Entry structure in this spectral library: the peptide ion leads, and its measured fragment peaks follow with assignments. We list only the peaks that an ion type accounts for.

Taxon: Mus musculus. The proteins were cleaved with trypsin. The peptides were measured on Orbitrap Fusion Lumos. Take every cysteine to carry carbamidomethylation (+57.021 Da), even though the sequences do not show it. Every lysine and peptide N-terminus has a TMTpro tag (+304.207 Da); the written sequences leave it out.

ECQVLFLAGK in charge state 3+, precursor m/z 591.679
120.080|37 <imm(F)>
200.139|3 <int QV-CO>
228.134|4 <int QV>
233.164|8 <int LF-CO>
261.159|6 <int LF>
289.096|3 <int CQ>
305.214|20 <cleaved tag>
406.262|4 <a1>
434.256|23 <b1>
451.319|44 <y1>
491.314|16 <y2-NH3>
508.341|71 <y2>
579.378|52 <y3>
594.286|24 <b2>
692.461|15 <y4>
694.350|7 <a3>
722.345|100 <b3>
793.418|18 <a4>
821.413|99 <b4>
839.529|8 <y5>
906.502|2 <a5>
934.496|47 <b5>
952.614|2 <y6>
1053.569|3 <a6>
1081.564|9 <b6>
Probability correct: 0.99

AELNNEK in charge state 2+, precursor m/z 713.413
305.214|100 <cleaved tag>
348.256|23 <a1>
376.251|40 <b1>
451.319|61 <y1>
477.299|12 <a2>
505.293|57 <b2>
562.351|11 <y2-H2O>
580.361|10 <y2>
590.382|9 <a3>
618.377|20 <b3>
694.404|15 <y3>
732.420|24 <b4>
808.447|13 <y4>
846.461|13 <b5>
921.530|11 <y5>
975.505|14 <b6>
1050.568|8 <y6>
Probability correct: 0.99